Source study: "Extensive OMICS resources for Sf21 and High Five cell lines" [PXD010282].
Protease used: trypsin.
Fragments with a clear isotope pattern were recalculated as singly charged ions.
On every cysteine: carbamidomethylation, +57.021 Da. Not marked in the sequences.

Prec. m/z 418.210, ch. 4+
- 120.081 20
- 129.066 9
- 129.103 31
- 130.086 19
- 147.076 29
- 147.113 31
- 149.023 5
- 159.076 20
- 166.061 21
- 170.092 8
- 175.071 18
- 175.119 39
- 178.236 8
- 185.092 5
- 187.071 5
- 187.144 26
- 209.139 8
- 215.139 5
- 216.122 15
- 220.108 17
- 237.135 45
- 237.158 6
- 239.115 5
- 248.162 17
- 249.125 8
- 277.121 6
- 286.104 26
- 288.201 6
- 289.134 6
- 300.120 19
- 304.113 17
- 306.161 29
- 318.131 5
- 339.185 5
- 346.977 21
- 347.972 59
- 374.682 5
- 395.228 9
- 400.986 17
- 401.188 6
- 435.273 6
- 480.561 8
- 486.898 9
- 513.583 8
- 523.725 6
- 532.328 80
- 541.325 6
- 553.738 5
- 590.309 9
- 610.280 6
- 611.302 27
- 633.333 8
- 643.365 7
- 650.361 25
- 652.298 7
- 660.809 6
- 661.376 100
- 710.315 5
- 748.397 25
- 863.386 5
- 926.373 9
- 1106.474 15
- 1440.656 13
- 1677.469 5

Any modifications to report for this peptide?
No modification to report.

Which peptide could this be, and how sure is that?
IVHTLDQDHTDFTK
P(correct): 0.99
Not ruled out: none

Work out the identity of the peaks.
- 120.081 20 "imm F"
- 129.066 9 "?"
- 129.103 31 "y1-H2O"
- 130.086 19 "y1-NH3"
- 147.076 29 "?"
- 147.113 31 "y1"
- 149.023 5 "?"
- 159.076 20 "?"
- 166.061 21 "?"
- 170.092 8 "?"
- 175.071 18 "?"
- 175.119 39 "?"
- 178.236 8 "?"
- 185.092 5 "?"
- 187.071 5 "?"
- 187.144 26 "?"
- 209.139 8 "?"
- 215.139 5 "?"
- 216.122 15 "?"
- 220.108 17 "?"
- 237.135 45 "?"
- 237.158 6 "?"
- 239.115 5 "?"
- 248.162 17 "y2"
- 249.125 8 "?"
- 277.121 6 "?"
- 286.104 26 "?"
- 288.201 6 "?"
- 289.134 6 "?"
- 300.120 19 "?"
- 304.113 17 "?"
- 306.161 29 "y5 2+"
- 318.131 5 "?"
- 339.185 5 "?"
- 346.977 21 "?"
- 347.972 59 "?"
- 374.682 5 "y6 2+"
- 395.228 9 "y3"
- 400.986 17 "?"
- 401.188 6 "?"
- 435.273 6 "?"
- 480.561 8 "?"
- 486.898 9 "?"
- 513.583 8 "?"
- 523.725 6 "?"
- 532.328 80 "?"
- 541.325 6 "?"
- 553.738 5 "y9 2+"
- 590.309 9 "?"
- 610.280 6 "y10 2+"
- 611.302 27 "y5"
- 633.333 8 "?"
- 643.365 7 "?"
- 650.361 25 "?"
- 652.298 7 "y11-NH3 2+"
- 660.809 6 "y11 2+"
- 661.376 100 "b6-H2O"
- 710.315 5 "?"
- 748.397 25 "?"
- 863.386 5 "y7"
- 926.373 9 "?"
- 1106.474 15 "y9"
- 1440.656 13 "y12-NH3"
- 1677.469 5 "?"

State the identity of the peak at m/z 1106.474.
The ion at m/z 1106.474 is y9, corresponding to the last 9 residues (DQDHTDFTK), charge 1+.

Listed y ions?
y1, y2, y3, y5, y6, y7, y9, y10 and y11.